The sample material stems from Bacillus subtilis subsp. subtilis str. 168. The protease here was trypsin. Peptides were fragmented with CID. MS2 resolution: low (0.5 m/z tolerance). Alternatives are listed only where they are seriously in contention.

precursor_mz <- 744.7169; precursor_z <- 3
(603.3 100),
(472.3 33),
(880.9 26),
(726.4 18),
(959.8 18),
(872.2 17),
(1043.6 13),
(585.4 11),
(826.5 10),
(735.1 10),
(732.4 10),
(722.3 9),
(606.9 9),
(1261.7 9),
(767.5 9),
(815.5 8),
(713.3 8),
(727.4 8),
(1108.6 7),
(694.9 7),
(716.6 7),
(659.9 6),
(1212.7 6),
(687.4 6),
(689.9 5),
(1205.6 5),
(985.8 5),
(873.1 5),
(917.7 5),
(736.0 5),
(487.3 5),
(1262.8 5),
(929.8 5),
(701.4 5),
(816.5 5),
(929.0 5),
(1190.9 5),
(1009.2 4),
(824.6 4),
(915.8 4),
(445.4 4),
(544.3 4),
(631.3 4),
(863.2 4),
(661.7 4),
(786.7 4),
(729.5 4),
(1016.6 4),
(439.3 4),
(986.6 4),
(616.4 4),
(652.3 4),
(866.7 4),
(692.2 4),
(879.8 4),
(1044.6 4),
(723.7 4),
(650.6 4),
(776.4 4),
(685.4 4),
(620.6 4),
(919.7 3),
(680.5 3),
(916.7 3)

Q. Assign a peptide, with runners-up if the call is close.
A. GGKDETVETVENFLQIPIDK 99%

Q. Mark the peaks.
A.
- y4, 472.3
- b16++, 880.9
- b16-H2O++, 872.2
- b19++, 1043.6
- y5, 585.4
- y7, 826.5
- b15-H2O++, 815.5
- y6, 713.3
- b7, 687.4
- b15++, 824.6
- y9++, 544.3
- b10, 1016.6

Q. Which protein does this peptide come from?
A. Polyisoprenyl-teichoic acid--peptidoglycan teichoic acid transferase TagV (tagV, P96499), residues 142 to 161.

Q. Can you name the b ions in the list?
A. b7, b10, b15, b16 and b19.

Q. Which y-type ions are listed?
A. y4, y5, y6, y7 and y9.